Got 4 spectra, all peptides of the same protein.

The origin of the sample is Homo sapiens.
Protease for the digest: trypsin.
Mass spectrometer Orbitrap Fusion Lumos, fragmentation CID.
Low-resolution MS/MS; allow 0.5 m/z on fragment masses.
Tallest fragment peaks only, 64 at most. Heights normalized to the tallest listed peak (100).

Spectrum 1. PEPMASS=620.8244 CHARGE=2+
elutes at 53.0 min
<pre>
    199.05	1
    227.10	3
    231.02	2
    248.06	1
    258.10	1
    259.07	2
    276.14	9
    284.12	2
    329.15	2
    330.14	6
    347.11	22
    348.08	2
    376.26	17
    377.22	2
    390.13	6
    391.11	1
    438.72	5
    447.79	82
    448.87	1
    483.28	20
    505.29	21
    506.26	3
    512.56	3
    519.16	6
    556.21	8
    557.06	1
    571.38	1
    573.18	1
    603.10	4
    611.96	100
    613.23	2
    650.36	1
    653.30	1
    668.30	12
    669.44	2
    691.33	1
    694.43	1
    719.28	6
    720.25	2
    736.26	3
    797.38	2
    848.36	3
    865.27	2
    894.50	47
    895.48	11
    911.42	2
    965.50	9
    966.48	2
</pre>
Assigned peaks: y1 +K[TMT6plex] at 376.26, y2 +E at 505.29, y3 +Y at 668.30, y5 +PE at 894.50, y5(2+) at 447.79, y6 +A at 965.50, y6(2+) at 483.28, b2 +QF at 276.14, b3 +A at 347.11, b6 +PEY at 736.26, y5-H2O(2+) at 438.72, b2-NH3 at 259.07, b3-NH3 at 330.14, b5-NH3 at 556.21, b6-NH3 at 719.28, b7-NH3 at 848.36, prec-H2O(2+) at 611.96, y1 isotope at 377.22, y2 isotope at 506.26, b5-NH3 isotope at 557.06, y3 isotope at 669.44, b6-NH3 isotope at 720.25, y5 isotope at 895.48, y6 isotope at 966.48
Leading candidate: QFAPEYEK[TMT6plex] 99%

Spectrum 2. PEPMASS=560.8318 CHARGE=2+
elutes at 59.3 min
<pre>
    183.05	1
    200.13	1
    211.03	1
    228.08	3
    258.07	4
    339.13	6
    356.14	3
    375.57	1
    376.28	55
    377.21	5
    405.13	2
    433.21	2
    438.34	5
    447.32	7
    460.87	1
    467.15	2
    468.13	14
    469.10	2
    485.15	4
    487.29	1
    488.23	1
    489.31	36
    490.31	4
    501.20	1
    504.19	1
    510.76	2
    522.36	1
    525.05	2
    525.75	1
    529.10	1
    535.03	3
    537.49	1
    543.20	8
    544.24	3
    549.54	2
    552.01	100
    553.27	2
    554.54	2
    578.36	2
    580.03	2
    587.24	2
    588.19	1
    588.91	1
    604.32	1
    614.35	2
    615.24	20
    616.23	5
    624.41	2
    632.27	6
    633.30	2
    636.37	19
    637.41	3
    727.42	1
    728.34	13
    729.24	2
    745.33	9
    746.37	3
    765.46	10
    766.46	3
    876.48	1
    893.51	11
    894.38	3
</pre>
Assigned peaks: y1 +K[TMT6plex] at 376.28, y2 +L at 489.31, y3 +F at 636.37, y4 +E at 765.46, y5 +Q at 893.51, y5(2+) at 447.32, b2 +QV at 228.08, b3 +Q at 356.14, b4 +E at 485.15, b5 +F at 632.27, b6 +L at 745.33, b3-NH3 at 339.13, b4-H2O at 467.15, b4-NH3 at 468.13, b5-NH3 at 615.24, b6-NH3 at 728.34, prec-H2O(2+) at 552.01, y1 isotope at 377.21, b4-NH3 isotope at 469.10, y2 isotope at 490.31, b5-NH3 isotope at 616.23, b5 isotope at 633.30, y3 isotope at 637.41, b6-NH3 isotope at 729.24, b6 isotope at 746.37, y4 isotope at 766.46, y5 isotope at 894.38
Leading candidate: QVQEFLK[TMT6plex] 98%

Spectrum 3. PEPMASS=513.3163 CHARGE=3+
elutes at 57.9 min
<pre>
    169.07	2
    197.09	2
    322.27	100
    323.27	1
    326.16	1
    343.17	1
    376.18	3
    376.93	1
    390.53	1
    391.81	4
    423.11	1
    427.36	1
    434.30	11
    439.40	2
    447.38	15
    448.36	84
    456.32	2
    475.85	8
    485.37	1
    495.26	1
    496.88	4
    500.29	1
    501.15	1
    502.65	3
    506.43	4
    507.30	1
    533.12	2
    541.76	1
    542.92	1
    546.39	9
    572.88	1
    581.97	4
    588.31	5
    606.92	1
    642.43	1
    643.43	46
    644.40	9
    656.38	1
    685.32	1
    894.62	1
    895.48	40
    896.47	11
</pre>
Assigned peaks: y1 +K[TMT6plex] at 376.18, y2 +A at 447.38, y3 +V at 546.39, y4 +P at 643.43, y4(2+) at 322.27, y7(2+) +PPI at 475.85, b3 +DK[TMT6plex]D at 588.31, b5(2+) +PP at 391.81, b6 +I at 895.48, b6(2+) at 448.36, b7(2+) +P at 496.88, b9(2+) +VA at 581.97, b6-H2O(2+) at 439.40, y4 isotope at 644.40, b6 isotope at 896.47
Leading candidate: DK[TMT6plex]DPPIPVAK[TMT6plex] 99%

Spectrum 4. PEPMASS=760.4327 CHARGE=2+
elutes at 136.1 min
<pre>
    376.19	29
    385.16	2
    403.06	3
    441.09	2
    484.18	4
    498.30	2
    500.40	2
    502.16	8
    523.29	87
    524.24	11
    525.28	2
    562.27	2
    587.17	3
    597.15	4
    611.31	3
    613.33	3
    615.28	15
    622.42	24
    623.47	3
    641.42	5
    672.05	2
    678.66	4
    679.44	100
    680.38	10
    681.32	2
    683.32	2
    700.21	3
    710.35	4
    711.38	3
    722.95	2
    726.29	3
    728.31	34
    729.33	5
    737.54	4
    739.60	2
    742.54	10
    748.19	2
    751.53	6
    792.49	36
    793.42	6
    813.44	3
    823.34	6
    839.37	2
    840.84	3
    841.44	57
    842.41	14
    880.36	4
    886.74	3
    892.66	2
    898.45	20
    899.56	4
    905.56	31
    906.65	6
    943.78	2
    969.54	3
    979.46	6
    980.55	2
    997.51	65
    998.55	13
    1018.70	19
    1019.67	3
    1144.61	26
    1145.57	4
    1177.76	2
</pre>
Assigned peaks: y1 +K[TMT6plex] at 376.19, y2 +F at 523.29, y3 +V at 622.42, y4 +G at 679.44, y5 +I at 792.49, y6 +I at 905.56, y7 +I at 1018.70, b4 at 403.06, b5 +V at 502.16, b6 +I at 615.28, b7 +I at 728.31, b8 +I at 841.44, b9 +G at 898.45, b10 +V at 997.51, b11 +F at 1144.61, b4-H2O at 385.16, b5-H2O at 484.18, b6-H2O at 597.15, b7-H2O at 710.35, b8-H2O at 823.34, b9-H2O at 880.36, b10-H2O at 979.46, a8 at 813.44, a10 at 969.54, prec-H2O(2+) at 751.53, y2 isotope at 524.24, y3 isotope at 623.47, y4 isotope at 680.38, b7 isotope at 729.33, y5 isotope at 793.42, b8 isotope at 842.41, b9 isotope at 899.56, y6 isotope at 906.65, b10-H2O isotope at 980.55, b10 isotope at 998.55, y7 isotope at 1019.67, b11 isotope at 1145.57
Leading candidate: DGDDVIIIGVFK[TMT6plex] 99%

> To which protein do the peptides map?
Protein disulfide-isomerase A4 (PDIA4, P13667).

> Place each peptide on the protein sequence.
QFAPEYEK (96-103), DKDPPIPVAK (110-119), QVQEFLK (295-301), DGDDVIIIGVFK (302-313).

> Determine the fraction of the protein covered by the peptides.
6% coverage, from 37 of 645 residues.